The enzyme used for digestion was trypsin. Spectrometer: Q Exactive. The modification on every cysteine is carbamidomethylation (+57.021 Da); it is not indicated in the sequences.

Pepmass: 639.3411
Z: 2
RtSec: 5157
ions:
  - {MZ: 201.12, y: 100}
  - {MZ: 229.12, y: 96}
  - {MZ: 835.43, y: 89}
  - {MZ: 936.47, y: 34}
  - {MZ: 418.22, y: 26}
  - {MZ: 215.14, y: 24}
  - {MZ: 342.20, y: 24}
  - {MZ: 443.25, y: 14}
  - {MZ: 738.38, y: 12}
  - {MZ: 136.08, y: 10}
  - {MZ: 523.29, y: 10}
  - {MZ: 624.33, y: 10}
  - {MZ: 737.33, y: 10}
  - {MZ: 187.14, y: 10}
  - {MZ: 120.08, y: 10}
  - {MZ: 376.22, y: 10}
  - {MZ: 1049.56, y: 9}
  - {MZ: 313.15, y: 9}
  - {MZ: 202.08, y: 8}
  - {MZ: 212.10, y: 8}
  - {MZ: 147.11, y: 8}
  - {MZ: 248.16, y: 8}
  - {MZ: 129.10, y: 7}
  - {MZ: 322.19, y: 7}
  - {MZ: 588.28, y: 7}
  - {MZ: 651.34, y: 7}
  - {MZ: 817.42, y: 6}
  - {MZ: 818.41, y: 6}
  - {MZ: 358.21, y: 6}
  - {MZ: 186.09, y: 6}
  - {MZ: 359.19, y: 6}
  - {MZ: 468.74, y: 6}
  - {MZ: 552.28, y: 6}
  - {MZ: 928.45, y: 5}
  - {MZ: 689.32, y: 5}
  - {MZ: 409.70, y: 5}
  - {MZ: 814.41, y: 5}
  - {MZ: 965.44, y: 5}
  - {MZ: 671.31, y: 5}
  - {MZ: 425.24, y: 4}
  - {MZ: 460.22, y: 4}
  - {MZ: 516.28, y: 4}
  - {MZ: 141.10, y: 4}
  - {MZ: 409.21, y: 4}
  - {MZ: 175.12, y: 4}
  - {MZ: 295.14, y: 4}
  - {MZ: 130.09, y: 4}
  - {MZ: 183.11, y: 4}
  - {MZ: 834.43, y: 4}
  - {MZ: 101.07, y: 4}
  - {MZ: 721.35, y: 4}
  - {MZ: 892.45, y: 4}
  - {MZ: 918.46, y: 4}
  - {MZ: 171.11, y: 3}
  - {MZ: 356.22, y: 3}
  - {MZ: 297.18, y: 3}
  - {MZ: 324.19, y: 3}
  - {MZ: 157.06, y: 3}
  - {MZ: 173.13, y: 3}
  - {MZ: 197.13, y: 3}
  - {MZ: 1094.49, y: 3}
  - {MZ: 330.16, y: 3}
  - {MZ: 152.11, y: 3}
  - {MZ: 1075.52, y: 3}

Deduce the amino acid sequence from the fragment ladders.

Since the precursor at m/z 639.3411 has charge 2+, its neutral mass is 1276.668 Da.

y ladder as read from the C-terminus, with water plus a proton (19.018) as the base:
y1 147.11: +128.09 = K
y2 248.16: +101.05 = T
y3 376.22: +128.06 = Q
y4 523.29: +147.07 = F
y5 624.33: +101.04 = T
y6 738.38: +114.05 = N
y7 835.43: +97.05 = P
y8 936.47: +101.04 = T
y9 1049.56: +113.09 = L/I
Delta mass, final y ion to intact peptide (MH+): 228.11 = possibly D + L/I, or E + V

b series | from N-terminus | start H+ (1.007):
b2 229.12: +228.11 = possibly D + L/I, or E + V, or M + P
b3 342.20: +113.08 = L/I
b4 443.25: +101.05 = T

These singly charged ions give only part of the sequence: [gap 228.11]LTPNTFQTK. L is written for L/I.

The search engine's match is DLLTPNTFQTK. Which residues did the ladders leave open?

DL weighs 228.111, for the gap of 228.11.
Calculated mass 1276.666 Da; observed 1276.668 Da.

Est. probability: 0.99
Identified fragments:
101.07	imm(Q)
120.08	imm(F)
129.10	y1-H2O
130.09	y1-NH3
147.11	y1
187.14	int(LT-CO)
197.13	int(LT-H2O)
201.12	a2
212.10	int(PN)
215.14	int(LT)
229.12	b2
248.16	y2
295.14	int(TPN-H2O)
313.15	int(TPN)
324.19	b3-H2O
342.20	b3
358.21	y3-H2O
359.19	y3-NH3
376.22	y3
409.21	y7-H2O²⁺
409.70	y7-NH3²⁺
418.22	y7²⁺
425.24	b4-H2O
443.25	b4
460.22	int(PNTF)
468.74	y8²⁺
516.28	y9-H2O²⁺
523.29	y4
588.28	int(PNTFQ)
624.33	y5
689.32	int(PNTFQT)
721.35	y6-NH3
738.38	y6
817.42	y7-H2O
818.41	y7-NH3
835.43	y7
918.46	y8-H2O
936.47	y8
1049.56	y9